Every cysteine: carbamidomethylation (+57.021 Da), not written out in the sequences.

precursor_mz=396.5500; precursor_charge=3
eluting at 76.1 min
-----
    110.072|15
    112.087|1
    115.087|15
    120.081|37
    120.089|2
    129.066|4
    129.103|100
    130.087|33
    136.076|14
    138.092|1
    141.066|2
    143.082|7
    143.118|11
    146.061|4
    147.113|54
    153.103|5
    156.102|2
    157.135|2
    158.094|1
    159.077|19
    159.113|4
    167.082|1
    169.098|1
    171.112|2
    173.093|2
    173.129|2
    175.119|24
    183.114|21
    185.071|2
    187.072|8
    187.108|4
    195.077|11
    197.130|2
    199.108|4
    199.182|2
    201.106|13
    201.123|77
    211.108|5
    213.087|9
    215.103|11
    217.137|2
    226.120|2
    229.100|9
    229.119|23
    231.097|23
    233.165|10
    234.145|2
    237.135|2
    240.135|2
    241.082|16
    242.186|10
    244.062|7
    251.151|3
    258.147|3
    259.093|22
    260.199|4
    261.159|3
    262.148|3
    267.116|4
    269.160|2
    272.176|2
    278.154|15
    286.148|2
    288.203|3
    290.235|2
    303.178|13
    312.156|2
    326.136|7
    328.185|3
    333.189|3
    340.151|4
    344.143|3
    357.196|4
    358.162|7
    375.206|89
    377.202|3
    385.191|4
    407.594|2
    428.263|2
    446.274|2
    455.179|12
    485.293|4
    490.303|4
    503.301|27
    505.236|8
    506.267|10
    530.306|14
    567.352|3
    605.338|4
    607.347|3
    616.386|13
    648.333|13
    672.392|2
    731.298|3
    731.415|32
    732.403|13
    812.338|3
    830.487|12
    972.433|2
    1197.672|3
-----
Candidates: {"VEEVDLKPMK": 0.99}
Modifications: none
Calculated mass: 1186.6268 Da
Share of listed intensity explained: 49%
Protein match: Centrosomal protein of 290 kDa (CEP290, O15078)
Residues: 1892-1901
Organism: Homo sapiens
Neutral mass: 1186.628 Da
Matched peaks:
129.103  y1-H2O
375.206  y3
201.123  a2
147.113  y1
130.087  y1-NH3
731.415  y6
503.301  y4
229.119  b2
278.154  y2
616.386  y5
830.487  y7
326.136  int EVD-H2O
358.162  b3
211.108  b2-H2O
357.196  y3-H2O
485.293  y4-H2O
340.151  b3-H2O
328.185  int VDL
344.143  int EVD

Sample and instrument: Sample species: Homo sapiens. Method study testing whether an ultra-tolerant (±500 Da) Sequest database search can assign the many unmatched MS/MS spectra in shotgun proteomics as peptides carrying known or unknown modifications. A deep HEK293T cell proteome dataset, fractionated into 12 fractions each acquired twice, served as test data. Conditions of this sample: strain: HEK293T; material: cells; method: Q Exactive, data-dependent MS/MS. Proteins were digested with trypsin. For these spectra the fragmentation method was HCD.